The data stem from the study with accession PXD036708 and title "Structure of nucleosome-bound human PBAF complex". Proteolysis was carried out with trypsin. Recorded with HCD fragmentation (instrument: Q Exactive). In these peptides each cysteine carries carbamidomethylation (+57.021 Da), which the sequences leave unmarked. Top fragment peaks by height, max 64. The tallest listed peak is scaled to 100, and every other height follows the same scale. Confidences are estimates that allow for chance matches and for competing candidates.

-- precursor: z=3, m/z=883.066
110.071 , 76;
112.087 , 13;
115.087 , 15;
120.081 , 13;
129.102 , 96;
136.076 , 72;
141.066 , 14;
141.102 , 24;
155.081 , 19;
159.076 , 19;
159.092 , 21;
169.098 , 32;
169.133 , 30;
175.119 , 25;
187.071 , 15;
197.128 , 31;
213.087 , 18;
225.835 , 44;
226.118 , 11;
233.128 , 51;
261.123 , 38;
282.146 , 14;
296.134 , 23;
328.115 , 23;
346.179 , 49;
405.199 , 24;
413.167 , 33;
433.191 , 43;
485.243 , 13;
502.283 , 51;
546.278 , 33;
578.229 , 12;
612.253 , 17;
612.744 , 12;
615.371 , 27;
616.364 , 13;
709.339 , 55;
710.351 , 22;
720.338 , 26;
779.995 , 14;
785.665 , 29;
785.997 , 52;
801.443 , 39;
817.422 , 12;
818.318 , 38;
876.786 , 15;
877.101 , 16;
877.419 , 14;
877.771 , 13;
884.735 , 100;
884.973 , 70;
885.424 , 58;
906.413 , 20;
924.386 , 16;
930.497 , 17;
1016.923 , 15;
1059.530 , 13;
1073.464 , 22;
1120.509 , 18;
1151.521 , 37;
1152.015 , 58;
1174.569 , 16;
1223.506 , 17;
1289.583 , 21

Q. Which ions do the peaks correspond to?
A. imm(H) 110.071, imm(R-NH3) 112.087, imm(Y) 136.076, b2-H2O 141.066, b2 159.076, imm(W) 159.092, b3 296.134, y3 346.179, a4 405.199, b4 433.191, y4 502.283, b5 546.278, y5 615.371, b6 709.339, y6 801.443, y7 930.497, b17(2+) 1016.923, y8 1059.530, b18(2+) 1073.464, b19(2+) 1151.521, b19(2+) iso1 1152.015, y9 1174.569, y10 1289.583

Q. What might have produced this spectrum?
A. ASHHIYPYSSSQDDEEWLRPVM
Estimated confidence: 99%

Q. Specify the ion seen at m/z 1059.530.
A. m/z 1059.530 represents y8, namely the last 8 residues (EEWLRPVM), charge 1+.